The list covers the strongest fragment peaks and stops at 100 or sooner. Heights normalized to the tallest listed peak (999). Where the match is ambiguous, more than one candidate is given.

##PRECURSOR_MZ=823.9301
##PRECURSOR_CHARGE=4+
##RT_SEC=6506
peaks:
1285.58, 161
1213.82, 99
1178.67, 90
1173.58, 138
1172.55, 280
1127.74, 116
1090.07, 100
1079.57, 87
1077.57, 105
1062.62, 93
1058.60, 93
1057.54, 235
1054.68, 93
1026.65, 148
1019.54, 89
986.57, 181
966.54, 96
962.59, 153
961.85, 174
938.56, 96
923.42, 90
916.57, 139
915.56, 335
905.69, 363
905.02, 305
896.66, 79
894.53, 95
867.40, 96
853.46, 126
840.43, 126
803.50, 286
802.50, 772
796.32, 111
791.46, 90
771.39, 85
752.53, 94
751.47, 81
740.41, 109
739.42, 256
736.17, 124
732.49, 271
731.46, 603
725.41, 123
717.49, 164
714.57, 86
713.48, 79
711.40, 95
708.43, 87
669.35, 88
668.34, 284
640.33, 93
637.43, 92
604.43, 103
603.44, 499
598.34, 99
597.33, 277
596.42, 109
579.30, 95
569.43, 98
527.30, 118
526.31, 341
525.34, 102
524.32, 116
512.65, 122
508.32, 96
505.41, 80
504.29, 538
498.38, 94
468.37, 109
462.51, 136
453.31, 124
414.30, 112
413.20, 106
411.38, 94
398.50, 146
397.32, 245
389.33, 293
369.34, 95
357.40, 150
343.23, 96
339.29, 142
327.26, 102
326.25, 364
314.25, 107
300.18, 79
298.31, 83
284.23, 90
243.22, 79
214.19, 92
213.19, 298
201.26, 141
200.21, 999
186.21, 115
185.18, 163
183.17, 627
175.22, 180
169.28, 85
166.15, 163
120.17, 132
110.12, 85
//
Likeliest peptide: AQPDLAEAAATTTENPLQK(+57.02)IDAALAQVDTLR (fair)
Matched peaks: 175.22 (y1), 183.17 (b2-17), 200.21 (b2), 389.33 (y3), 504.29 (y4), 505.41 (y4 isotope), 508.32 (b5-17), 579.30 (b6-17), 596.42 (b6), 603.44 (y5), 604.43 (y5 isotope), 713.48 (y6-18), 725.41 (b7), 731.46 (y6), 732.49 (y6 isotope), 736.17 (y13^2+), 791.46 (b16^2+), 802.50 (y7), 803.50 (y7 isotope), 867.40 (b9), 905.02 (y16^2+), 915.56 (y8), 916.57 (y8 isotope), 938.56 (b10), 986.57 (y9), 1026.65 (y18^2+), 1057.54 (y10), 1058.60 (y10 isotope), 1127.74 (y20^2+), 1172.55 (y11), 1173.58 (y11 isotope), 1213.82 (y22^2+)

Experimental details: Sample conditions: organism: Salmonella enterica serovar Typhimurium; material: cells; medium: M9CA medium with glucose. The digesting enzyme was trypsin. For these measurements the instrument was Orbitrap Fusion Lumos. Fragment masses are of low resolution, good to about 0.5 m/z.